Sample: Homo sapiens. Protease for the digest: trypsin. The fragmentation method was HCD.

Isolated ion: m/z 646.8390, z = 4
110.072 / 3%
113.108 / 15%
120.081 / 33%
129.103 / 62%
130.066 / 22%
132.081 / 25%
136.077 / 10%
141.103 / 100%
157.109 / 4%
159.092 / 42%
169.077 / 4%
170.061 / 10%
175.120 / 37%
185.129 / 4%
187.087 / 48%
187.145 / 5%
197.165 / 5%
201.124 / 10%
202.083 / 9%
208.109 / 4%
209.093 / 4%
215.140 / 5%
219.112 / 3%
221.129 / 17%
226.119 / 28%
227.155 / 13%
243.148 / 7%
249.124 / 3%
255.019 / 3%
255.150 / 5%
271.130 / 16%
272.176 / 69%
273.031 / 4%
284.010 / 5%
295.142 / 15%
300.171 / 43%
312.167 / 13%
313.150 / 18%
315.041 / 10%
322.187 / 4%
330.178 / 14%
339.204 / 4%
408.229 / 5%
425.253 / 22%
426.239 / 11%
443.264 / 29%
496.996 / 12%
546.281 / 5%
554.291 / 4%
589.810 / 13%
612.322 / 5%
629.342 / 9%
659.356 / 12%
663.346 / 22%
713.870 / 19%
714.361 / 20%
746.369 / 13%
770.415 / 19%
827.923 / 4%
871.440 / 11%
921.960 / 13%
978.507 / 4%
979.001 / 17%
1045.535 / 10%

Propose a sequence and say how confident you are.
{"LWSNKLTSDLTFAYERLSHFR": "99%"}

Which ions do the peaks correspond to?
175.120 y1+, 322.187 y2+, 546.281 y4+, 659.356 y5+, 554.291 y8++, 589.810 y9++, 663.346 y10++, 713.870 y11++, 770.415 y12++, 827.923 y13++, 871.440 y14++, 921.960 y15++, 978.507 y16++, 300.171 b2+, 629.342 b5+, 1045.535 b9+, 157.109 y1-H2O+, 612.322 b5-NH3+, 272.176 a2+, 312.167 int(SNK-H2O), 330.178 int(SNK), 443.264 int(SNKL), 110.072 imm(H), 120.081 imm(F), 136.077 imm(Y), 159.092 imm(W)

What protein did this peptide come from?
Beta-hexosaminidase subunit alpha (HEXA, P06865), residues 484 to 504.

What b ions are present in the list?
b2, b5 and b9.

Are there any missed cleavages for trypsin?
Missed after K5 and R16; count 2.